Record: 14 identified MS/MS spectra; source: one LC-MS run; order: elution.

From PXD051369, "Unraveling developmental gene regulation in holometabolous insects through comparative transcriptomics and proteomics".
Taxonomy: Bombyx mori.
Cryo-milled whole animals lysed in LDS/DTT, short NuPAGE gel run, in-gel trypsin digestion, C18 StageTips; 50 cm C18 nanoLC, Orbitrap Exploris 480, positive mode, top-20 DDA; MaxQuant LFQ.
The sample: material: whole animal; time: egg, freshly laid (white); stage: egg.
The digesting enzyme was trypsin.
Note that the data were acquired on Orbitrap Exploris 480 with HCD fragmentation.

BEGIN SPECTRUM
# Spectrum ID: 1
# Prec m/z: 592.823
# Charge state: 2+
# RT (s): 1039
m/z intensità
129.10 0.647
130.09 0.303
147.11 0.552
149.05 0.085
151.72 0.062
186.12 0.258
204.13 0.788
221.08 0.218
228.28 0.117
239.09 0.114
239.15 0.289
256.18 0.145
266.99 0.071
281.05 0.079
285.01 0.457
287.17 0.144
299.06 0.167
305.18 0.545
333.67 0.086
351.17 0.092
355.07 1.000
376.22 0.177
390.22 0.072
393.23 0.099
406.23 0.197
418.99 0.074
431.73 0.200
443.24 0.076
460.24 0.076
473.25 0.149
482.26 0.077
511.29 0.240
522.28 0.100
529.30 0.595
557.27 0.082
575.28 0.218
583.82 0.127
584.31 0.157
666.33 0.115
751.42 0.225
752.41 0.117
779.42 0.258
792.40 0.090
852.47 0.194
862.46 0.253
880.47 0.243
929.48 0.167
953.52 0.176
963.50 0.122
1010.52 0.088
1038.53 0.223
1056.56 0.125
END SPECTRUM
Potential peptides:
  VRHEGSLTTGK 99%
PTMs: none
Explained peaks: 129.10: y_1-H2O, 130.09: y_1-NH3, 147.11: y_1, 186.12: y_2-H2O, 204.13: y_2, 239.15: b_2-NH3, 256.18: b_2, 287.17: y_3-H2O, 305.18: y_3, 333.67: b_6^2, 376.22: b_3-NH3, 390.22: b_7^2, 393.23: b_3, 406.23: y_4, 431.73: b_8-H2O^2, 482.26: b_9-H2O^2, 522.28: b_4, 583.82: parent-H2O^2, 584.31: parent-NH3^2, 666.33: b_6, 751.42: a_7, 779.42: b_7, 792.40: y_8, 852.47: a_8, 862.46: b_8-H2O, 880.47: b_8, 929.48: y_9, 963.50: b_9-H2O, 1038.53: b_10

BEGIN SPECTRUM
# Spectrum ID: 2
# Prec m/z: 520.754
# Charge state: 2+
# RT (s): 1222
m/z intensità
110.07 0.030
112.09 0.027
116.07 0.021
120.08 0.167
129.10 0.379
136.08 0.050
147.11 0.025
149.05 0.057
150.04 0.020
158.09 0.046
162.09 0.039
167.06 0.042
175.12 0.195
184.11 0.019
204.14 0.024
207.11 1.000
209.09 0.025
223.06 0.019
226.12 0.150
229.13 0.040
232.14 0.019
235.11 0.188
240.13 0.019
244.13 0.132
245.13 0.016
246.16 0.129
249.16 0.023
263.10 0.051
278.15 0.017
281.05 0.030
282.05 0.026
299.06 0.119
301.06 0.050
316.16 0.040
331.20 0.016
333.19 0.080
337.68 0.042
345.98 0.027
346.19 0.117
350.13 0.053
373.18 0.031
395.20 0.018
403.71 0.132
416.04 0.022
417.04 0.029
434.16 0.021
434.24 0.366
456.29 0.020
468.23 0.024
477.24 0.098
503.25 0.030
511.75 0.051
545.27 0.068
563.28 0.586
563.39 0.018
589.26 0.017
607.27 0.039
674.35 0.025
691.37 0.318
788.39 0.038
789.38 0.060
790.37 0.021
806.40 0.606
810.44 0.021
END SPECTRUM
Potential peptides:
  SFDKETSAR 99%
PTMs: none
Explained peaks: 112.09: immonium R-NH3, 120.08: immonium F, 158.09: y_1-NH3, 175.12: y_1, 207.11: a_2, 229.13: y_2-NH3, 235.11: b_2, 244.13: internal-DK, 246.16: y_2, 263.10: internal-FD, 316.16: y_3-NH3, 333.19: y_3, 337.68: y_6-NH3^2, 346.19: y_6^2, 350.13: b_3, 395.20: y_7-NH3^2, 403.71: y_7^2, 434.24: y_4, 468.23: y_8-H2O^2, 477.24: y_8^2, 511.75: parent-H2O^2, 545.27: y_5-H2O, 563.28: y_5, 589.26: b_5-H2O, 607.27: b_5, 674.35: y_6-NH3, 691.37: y_6, 788.39: y_7-H2O, 789.38: y_7-NH3, 806.40: y_7

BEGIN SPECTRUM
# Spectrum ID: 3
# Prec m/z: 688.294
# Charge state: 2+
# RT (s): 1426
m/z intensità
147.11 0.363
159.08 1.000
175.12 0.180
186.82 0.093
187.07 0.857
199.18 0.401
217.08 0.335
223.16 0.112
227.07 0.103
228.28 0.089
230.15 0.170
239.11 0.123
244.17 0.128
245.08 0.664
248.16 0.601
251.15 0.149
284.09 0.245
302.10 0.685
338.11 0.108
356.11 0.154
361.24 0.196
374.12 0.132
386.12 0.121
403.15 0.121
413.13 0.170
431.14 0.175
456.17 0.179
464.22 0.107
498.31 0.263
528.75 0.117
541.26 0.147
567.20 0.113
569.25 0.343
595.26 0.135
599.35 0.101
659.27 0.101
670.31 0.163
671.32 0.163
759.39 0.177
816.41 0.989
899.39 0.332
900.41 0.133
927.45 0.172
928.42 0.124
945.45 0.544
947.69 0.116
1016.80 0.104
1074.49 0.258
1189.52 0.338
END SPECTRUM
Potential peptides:
  GEDEEGC(+57.02)THITK 99%
PTMs: carbamidomethylation on C7
Explained peaks: 147.11: y_1, 159.08: a_2, 187.07: b_2, 217.08: internal-ED-CO, 223.16: internal-HI-CO, 227.07: internal-ED-H2O, 230.15: y_2-H2O, 239.11: internal-TH, 245.08: internal-ED, 248.16: y_2, 251.15: internal-HI, 284.09: b_3-H2O, 302.10: b_3, 356.11: internal-EDE-H2O, 361.24: y_3, 374.12: internal-EDE, 403.15: a_4, 413.13: b_4-H2O, 431.14: b_4, 456.17: internal-GC(+57.02)TH, 464.22: y_8-H2O^2, 498.31: y_4, 528.75: y_9-H2O^2, 595.26: y_10^2, 599.35: y_5, 759.39: y_6, 816.41: y_7, 927.45: y_8-H2O, 928.42: y_8-NH3, 945.45: y_8, 1074.49: y_9, 1189.52: y_10

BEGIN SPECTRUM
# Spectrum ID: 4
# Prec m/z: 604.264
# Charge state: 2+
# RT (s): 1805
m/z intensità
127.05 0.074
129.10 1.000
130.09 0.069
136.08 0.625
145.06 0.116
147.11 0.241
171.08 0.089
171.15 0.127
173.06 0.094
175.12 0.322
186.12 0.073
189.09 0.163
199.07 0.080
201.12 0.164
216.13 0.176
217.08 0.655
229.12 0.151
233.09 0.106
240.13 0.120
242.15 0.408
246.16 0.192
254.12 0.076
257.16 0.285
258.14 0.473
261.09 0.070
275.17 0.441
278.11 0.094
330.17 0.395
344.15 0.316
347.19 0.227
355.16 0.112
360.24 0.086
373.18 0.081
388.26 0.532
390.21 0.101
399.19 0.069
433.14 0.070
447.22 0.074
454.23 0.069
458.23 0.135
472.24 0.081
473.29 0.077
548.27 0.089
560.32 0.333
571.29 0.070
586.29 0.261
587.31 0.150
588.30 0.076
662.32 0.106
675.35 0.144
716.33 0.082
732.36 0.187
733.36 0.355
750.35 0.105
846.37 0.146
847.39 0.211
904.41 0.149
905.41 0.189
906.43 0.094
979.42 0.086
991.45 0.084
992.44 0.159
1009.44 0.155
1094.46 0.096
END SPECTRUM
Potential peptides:
  IDDMANTGKQD 90%
PTMs: none
Explained peaks: 201.12: a_2, 229.12: b_2, 344.15: b_3, 373.18: y_3-NH3, 390.21: y_3, 447.22: y_4, 548.27: y_5, 662.32: y_6, 716.33: y_7-NH3, 733.36: y_7, 846.37: y_8-H2O, 979.42: y_9, 1094.46: y_10

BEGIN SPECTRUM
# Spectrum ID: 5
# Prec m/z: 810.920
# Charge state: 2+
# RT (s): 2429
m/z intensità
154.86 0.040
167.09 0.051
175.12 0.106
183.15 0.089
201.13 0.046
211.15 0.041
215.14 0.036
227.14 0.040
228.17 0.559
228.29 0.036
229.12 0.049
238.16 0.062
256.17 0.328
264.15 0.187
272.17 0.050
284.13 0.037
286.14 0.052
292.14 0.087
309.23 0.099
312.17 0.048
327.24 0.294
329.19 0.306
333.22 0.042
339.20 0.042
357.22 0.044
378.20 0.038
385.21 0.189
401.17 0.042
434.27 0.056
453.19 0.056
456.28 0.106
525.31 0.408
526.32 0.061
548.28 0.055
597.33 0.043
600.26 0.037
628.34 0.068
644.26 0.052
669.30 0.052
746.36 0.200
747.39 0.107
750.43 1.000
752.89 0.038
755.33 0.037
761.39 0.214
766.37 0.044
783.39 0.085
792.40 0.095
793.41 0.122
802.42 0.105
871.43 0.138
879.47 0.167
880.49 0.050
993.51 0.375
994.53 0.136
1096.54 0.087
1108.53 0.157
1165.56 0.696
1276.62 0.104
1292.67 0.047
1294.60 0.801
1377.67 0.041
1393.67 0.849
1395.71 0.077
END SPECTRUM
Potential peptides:
  VKVEGDNEPQPVGPR 99%
PTMs: none
Explained peaks: 175.12: y_1, 211.15: b_2-NH3, 228.17: b_2, 272.17: y_2, 286.14: internal-VEG, 309.23: b_3-H2O, 312.17: y_3-NH3, 327.24: b_3, 329.19: y_3, 401.17: internal-VEGD, 456.28: b_4, 525.31: y_5, 628.34: b_6, 750.43: y_7, 761.39: y_14^2, 871.43: b_8, 879.47: y_8, 993.51: y_9, 1108.53: y_10, 1165.56: y_11, 1294.60: y_12, 1393.67: y_13

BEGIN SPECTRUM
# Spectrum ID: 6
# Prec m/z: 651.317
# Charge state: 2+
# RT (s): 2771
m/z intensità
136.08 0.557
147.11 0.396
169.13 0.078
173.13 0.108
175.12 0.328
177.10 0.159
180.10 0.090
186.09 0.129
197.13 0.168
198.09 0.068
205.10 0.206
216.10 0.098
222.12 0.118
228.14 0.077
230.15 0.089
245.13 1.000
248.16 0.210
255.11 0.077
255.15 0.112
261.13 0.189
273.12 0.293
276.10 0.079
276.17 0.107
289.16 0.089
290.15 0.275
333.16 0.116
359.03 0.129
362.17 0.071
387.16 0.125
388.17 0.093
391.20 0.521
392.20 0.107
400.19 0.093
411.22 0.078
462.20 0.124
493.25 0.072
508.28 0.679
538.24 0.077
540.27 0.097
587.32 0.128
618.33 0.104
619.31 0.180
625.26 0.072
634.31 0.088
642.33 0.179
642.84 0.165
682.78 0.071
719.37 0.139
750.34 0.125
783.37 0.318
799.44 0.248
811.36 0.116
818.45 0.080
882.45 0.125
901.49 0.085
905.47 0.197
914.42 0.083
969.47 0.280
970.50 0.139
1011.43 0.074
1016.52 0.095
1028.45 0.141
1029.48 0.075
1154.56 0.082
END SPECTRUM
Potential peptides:
  FGQSVM(+15.99)QPYTK 99%
PTMs: oxidation on M6
Explained peaks: 136.08: immonium Y, 147.11: y_1, 177.10: a_2, 205.10: b_2, 230.15: y_2-H2O, 248.16: y_2, 333.16: b_3, 392.20: y_6^2, 411.22: y_3, 508.28: y_4, 540.27: y_9-H2O^2, 618.33: y_5-H2O, 619.31: y_5-NH3, 719.37: y_6-CH4SO, 783.37: y_6, 818.45: y_7-CH4SO, 882.45: y_7, 905.47: y_8-CH4SO, 969.47: y_8, 1154.56: y_10

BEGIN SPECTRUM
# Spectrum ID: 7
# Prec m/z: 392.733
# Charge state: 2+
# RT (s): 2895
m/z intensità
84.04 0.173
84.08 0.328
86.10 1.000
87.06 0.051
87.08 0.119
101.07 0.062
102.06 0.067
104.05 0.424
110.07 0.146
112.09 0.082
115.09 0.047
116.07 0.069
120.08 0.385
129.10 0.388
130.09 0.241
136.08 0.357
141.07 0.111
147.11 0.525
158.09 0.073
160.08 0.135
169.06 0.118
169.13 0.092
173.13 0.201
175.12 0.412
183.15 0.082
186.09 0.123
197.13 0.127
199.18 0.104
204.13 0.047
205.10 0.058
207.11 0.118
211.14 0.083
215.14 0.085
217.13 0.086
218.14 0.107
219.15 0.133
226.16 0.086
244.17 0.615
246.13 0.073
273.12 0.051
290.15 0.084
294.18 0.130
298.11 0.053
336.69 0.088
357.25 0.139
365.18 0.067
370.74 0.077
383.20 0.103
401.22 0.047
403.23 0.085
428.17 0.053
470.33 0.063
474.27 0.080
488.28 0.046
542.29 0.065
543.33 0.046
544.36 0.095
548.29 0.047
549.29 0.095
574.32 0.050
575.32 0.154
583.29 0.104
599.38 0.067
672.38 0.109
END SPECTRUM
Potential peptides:
  ANELLPK 98%
PTMs: none
Explained peaks: 84.04: immonium E-H2O, 84.08: immonium K-NH3, 86.10: immonium L/I, 87.06: immonium N, 102.06: immonium E, 129.10: y_1-H2O, 130.09: y_1-NH3, 147.11: y_1, 158.09: a_2, 169.06: b_2-NH3, 186.09: b_2, 226.16: y_2-H2O, 244.17: y_2, 298.11: b_3-NH3, 357.25: y_3, 599.38: y_5

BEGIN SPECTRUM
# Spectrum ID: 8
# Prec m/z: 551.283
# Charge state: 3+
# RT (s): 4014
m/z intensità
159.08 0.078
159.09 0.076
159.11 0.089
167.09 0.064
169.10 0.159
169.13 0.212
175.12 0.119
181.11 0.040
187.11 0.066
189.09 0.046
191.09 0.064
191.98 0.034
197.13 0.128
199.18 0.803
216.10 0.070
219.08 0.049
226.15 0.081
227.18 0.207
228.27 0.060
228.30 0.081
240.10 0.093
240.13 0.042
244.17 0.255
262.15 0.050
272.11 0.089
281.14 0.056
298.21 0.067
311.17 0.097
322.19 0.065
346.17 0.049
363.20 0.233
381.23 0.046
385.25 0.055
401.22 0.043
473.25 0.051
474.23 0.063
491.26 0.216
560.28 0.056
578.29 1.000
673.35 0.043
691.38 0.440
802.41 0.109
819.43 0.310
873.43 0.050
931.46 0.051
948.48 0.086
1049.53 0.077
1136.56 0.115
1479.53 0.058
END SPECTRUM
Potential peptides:
  LIASMSTEQLSQTSR 99%
PTMs: none
Explained peaks: 159.08: internal-AS, 175.12: y_1, 189.09: internal-ST, 191.09: internal-SM-CO, 199.18: a_2, 216.10: internal-SQ, 219.08: internal-SM, 227.18: b_2, 262.15: y_2, 281.14: y_5-NH3^2, 298.21: b_3, 346.17: y_3-NH3, 363.20: y_3, 385.25: b_4, 401.22: y_7-H2O^2, 473.25: y_4-H2O, 474.23: y_4-NH3, 491.26: y_4, 560.28: y_5-H2O, 578.29: y_5, 691.38: y_6, 802.41: y_7-NH3, 819.43: y_7, 931.46: y_8-NH3, 948.48: y_8, 1049.53: y_9, 1136.56: y_10

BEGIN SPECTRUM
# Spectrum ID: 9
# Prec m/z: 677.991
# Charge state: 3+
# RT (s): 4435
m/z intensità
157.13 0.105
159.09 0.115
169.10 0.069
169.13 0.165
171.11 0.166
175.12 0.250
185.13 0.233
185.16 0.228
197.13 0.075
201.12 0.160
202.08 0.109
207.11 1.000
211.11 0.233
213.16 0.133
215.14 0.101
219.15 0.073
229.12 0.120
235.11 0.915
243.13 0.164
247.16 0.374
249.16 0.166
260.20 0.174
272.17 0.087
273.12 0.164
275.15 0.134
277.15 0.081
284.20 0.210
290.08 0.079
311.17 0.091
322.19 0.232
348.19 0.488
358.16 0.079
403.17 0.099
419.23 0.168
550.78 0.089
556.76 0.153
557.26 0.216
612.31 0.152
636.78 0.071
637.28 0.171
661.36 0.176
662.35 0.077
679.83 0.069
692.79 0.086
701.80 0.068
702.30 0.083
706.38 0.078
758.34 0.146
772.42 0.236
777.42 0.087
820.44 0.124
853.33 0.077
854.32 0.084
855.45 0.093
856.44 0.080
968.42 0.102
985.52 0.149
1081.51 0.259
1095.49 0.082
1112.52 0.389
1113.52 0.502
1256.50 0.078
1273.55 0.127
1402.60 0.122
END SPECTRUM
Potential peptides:
  AYLAVIEC(+57.02)PC(+57.02)GHSANEIK 90%
PTMs: carbamidomethylation on C8 and carbamidomethylation on C10
Explained peaks: 207.11: a_2, 235.11: b_2, 260.20: y_2, 273.12: internal-SAN, 284.20: internal-LAV, 348.19: b_3, 403.17: internal-IEC(+57.02), 419.23: b_4, 556.76: y_10^2, 636.78: y_11^2, 661.36: y_6, 692.79: y_12-NH3^2, 1095.49: y_10-NH3, 1112.52: y_10, 1113.52: y_10+i

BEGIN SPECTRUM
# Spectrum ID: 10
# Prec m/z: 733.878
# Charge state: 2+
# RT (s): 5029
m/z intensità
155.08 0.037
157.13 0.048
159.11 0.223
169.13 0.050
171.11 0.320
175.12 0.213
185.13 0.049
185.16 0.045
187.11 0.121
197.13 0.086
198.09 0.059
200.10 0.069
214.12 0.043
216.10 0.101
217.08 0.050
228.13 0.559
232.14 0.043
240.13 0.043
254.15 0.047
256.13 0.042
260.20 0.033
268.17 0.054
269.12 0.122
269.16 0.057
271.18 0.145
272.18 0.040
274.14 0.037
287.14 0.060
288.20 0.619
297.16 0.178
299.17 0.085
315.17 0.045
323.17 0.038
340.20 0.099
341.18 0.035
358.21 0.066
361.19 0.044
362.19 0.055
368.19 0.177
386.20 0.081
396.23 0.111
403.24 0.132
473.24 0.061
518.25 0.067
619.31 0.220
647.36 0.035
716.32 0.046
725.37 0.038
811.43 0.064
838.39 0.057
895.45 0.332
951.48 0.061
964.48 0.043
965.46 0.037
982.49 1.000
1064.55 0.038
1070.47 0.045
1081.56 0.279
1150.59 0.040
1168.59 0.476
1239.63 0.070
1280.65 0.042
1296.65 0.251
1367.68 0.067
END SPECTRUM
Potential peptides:
  VAGASVSYLTDDLR 99%
PTMs: none
Explained peaks: 159.11: internal-SV-CO, 171.11: b_2, 175.12: y_1, 187.11: internal-SV, 198.09: internal-GAS-H2O, 200.10: internal-AGA, 216.10: internal-GAS, 217.08: internal-TD, 228.13: b_3, 271.18: y_2-NH3, 287.14: internal-AGAS, 288.20: y_2, 299.17: b_4, 315.17: internal-GASV, 358.21: a_5, 368.19: b_5-H2O, 386.20: b_5, 518.25: y_4, 619.31: y_5, 725.37: parent-NH3^2, 895.45: y_7, 964.48: y_8-H2O, 965.46: y_8-NH3, 982.49: y_8, 1081.56: y_9, 1150.59: y_10-H2O, 1168.59: y_10, 1239.63: y_11, 1296.65: y_12, 1367.68: y_13

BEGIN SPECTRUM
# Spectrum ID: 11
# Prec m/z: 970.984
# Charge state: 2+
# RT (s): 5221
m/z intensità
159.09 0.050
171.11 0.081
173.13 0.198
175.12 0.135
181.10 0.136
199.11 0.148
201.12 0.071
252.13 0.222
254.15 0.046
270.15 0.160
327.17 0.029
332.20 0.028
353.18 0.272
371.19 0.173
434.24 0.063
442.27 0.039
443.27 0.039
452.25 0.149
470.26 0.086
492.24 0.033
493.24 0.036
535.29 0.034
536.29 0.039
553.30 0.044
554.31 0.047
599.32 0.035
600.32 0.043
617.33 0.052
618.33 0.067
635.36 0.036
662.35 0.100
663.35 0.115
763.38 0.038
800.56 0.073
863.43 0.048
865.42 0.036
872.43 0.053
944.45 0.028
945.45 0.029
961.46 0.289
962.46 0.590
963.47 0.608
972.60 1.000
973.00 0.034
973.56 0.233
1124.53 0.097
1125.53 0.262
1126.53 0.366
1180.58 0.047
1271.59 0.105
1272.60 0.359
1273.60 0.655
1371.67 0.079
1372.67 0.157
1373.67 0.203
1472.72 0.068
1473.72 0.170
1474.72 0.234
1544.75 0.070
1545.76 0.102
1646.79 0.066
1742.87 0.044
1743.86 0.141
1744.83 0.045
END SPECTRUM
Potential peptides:
  TVPTATVFYPSDAVSTER 90%
PTMs: none
Explained peaks: 173.13: a_2, 175.12: y_1, 201.12: b_2, 252.13: internal-PTA-H2O, 270.15: internal-PTA, 371.19: internal-PTAT, 442.27: a_5, 452.25: b_5-H2O, 470.26: b_5, 492.24: y_4, 553.30: b_6-H2O, 617.33: internal-PTATVF, 662.35: y_6, 961.46: y_9, 962.46: parent-NH3^2, 1124.53: y_10, 1271.59: y_11

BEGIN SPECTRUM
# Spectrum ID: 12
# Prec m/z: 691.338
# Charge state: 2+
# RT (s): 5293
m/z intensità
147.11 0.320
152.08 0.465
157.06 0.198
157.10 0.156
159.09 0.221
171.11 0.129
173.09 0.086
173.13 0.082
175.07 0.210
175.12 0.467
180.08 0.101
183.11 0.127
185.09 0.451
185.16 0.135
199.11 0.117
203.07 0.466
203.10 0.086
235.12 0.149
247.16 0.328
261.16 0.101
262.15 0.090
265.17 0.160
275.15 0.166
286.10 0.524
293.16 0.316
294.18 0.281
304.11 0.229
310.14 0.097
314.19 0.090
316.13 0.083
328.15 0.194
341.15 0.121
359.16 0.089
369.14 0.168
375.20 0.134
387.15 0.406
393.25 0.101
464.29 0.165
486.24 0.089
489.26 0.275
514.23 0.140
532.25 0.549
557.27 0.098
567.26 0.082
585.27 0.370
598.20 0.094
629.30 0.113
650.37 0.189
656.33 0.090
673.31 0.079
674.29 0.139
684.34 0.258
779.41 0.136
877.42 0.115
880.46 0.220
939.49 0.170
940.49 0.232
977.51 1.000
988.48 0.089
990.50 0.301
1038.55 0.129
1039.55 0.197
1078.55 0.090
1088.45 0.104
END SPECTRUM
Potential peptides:
  SDTTPTEWAVFK 99%
PTMs: none
Explained peaks: 147.11: y_1, 159.09: immonium W, 175.07: a_2, 203.07: b_2, 286.10: b_3-H2O, 294.18: y_2, 304.11: b_3, 310.14: internal-PTE-H2O, 328.15: internal-PTE, 387.15: b_4-H2O, 393.25: y_3, 464.29: y_4, 486.24: internal-EWAV, 489.26: y_8^2, 514.23: internal-PTEW, 585.27: internal-PTEWA, 650.37: y_5, 684.34: internal-PTEWAV, 779.41: y_6, 880.46: y_7, 977.51: y_8, 1078.55: y_9

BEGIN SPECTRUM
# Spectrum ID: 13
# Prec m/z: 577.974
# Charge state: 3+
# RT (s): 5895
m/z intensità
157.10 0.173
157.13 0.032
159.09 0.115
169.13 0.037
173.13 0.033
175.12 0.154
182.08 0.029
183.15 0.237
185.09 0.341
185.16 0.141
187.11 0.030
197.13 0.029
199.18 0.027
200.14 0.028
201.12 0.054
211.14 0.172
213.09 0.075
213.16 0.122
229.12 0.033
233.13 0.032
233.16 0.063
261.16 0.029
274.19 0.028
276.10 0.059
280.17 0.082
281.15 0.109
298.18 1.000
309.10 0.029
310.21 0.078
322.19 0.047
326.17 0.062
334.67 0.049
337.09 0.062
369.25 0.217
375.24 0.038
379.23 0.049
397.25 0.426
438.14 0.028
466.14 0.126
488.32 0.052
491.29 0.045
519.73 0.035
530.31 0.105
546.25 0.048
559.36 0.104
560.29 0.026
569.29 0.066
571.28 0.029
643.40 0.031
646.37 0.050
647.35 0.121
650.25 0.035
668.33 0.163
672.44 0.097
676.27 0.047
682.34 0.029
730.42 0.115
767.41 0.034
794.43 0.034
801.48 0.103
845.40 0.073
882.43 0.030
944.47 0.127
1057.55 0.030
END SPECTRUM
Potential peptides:
  GTNPYGLDLASINIQR 90%
PTMs: none
Explained peaks: 175.12: y_1, 530.31: y_4, 643.40: y_5, 730.42: y_6

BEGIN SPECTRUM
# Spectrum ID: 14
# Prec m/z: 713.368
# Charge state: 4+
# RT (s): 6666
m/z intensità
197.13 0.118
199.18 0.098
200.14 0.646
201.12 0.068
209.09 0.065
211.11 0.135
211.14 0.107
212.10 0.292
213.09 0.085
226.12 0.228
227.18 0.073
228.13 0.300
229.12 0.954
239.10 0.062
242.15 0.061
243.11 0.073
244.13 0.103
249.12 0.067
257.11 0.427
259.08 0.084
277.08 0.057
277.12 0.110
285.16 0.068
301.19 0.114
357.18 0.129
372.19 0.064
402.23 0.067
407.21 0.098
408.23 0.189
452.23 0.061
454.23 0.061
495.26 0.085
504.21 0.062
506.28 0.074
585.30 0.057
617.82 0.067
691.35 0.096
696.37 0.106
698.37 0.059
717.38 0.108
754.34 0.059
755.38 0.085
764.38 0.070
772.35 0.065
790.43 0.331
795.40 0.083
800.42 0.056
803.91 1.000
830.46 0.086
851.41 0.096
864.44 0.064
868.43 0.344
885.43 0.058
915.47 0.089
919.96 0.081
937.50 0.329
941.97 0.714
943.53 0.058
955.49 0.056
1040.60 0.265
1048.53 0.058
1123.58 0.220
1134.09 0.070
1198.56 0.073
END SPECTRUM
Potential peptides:
  DKQNVAVSVAHELAHQWFGNLVTMR 99%
PTMs: none
Explained peaks: 226.12: b_2-H2O, 244.13: b_2, 372.19: b_3, 407.21: y_3, 506.28: y_4, 585.30: b_5, 617.82: y_10-NH3^2, 696.37: b_13^2, 790.43: y_7, 800.42: b_15^2, 864.44: b_16^2, 919.96: y_15^2, 937.50: y_8, 955.49: y_16^2, 1048.53: y_18^2, 1123.58: y_9